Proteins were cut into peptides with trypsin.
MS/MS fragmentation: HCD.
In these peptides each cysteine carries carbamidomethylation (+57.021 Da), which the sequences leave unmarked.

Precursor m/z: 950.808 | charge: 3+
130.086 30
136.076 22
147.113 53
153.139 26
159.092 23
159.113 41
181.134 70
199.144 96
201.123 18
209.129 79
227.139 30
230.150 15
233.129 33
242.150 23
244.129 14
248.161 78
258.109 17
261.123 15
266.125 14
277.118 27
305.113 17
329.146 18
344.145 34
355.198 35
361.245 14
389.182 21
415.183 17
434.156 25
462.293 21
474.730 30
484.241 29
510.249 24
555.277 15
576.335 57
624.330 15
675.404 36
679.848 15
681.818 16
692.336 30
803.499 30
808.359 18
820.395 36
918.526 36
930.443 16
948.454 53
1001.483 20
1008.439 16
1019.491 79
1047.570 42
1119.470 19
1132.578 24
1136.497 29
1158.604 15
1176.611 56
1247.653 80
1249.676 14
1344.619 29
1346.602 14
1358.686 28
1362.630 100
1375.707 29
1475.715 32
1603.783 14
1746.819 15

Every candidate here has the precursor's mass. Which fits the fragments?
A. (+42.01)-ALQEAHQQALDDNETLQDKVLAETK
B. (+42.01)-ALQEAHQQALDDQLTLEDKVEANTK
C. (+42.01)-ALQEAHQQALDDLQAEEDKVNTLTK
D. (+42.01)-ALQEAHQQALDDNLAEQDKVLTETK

Which one? C, (+42.01)-ALQEAHQQALDDLQAEEDKVNTLTK. b and y ions matched to peaks: 15 for A, 18 for B, 28 for C and 15 for D.

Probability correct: 99%
Fragment ions: {"147.113": "y1", "248.161": "y2", "361.245": "y3", "462.293": "y4", "576.335": "y5", "675.404": "y6", "803.499": "y7", "918.526": "y8", "1047.570": "y9", "1176.611": "y10", "1247.653": "y11", "624.330": "y11(2+)", "1375.707": "y12", "227.139": "b2", "355.198": "b3", "484.241": "b4", "555.277": "b5", "692.336": "b6", "820.395": "b7", "948.454": "b8", "474.730": "b8(2+)", "1019.491": "b9", "510.249": "b9(2+)", "1132.578": "b10", "1362.630": "b12", "681.818": "b12(2+)", "1475.715": "b13", "1603.783": "b14", "130.086": "y1-NH3", "230.150": "y2-H2O", "1158.604": "y10-H2O", "1358.686": "y12-NH3", "679.848": "y12-NH3(2+)", "209.129": "b2-H2O", "930.443": "b8-H2O", "1001.483": "b9-H2O", "1344.619": "b12-H2O", "199.144": "a2", "242.150": "int. LQ", "244.129": "int. DK", "258.109": "int. QE", "266.125": "int. HQ", "329.146": "int. QEA", "344.145": "int. LDD", "415.183": "int. ALDD"}